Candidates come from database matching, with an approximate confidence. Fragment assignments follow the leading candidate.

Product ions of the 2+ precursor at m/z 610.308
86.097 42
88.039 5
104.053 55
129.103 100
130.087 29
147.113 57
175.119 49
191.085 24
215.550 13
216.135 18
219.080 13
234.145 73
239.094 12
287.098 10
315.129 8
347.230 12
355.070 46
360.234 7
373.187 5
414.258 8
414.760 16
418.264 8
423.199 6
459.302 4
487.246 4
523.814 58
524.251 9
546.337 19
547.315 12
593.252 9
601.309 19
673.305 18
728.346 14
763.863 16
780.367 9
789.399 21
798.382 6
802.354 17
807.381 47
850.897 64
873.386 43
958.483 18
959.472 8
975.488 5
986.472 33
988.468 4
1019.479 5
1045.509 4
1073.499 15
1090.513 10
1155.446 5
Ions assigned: imm(L/I) at 86.097, imm(D) at 88.039, imm(M) at 104.053, y(1)-H2O at 129.103, y(1)-NH3 at 130.087, y(1) at 147.113, y(2)-H2O at 216.135, y(2) at 234.145, y(3) at 347.230, y(4) at 418.264, b(4) at 487.246, y(5) at 547.315, p-H2O²⁺ at 601.309, b(6) at 673.305, b(7) at 802.354, b(8) at 873.386, a(9) at 958.483, b(9) at 986.472, a(10) at 1045.509, b(10) at 1073.499
Top candidate: AMQRADEALSK, confident
Chemical formula: C49H86N16O18S; Theoretical neutral mass: 1218.6027 Da; Matched intensity: 52%; Protein: DNA mismatch repair protein Msh6 (Msh6, P54276); Organism: Mus musculus; Observed mass: 1218.601 Da

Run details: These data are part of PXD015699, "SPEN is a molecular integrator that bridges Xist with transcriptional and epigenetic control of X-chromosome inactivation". Sample from Mus musculus. Experimental condition: material: nuclear extract; extract: GFP-trap immunoprecipitate. The enzyme used for digestion was trypsin. Spectra were acquired by HCD fragmentation; the instrument was Q Exactive HF-X.